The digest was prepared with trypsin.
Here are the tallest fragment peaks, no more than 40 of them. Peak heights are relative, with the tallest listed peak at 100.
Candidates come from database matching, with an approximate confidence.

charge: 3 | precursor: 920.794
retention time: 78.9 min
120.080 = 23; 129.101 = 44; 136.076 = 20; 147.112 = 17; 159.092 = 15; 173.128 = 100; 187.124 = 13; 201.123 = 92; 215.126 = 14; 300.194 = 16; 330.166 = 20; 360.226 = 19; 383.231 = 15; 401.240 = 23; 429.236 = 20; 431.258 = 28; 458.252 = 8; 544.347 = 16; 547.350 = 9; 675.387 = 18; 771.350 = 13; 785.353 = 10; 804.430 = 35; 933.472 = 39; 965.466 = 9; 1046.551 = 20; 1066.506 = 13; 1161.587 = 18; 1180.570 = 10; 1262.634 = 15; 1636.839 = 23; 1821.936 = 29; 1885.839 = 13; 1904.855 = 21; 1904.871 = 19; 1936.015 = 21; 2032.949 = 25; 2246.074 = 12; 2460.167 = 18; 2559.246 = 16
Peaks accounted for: -
ID: no reliable match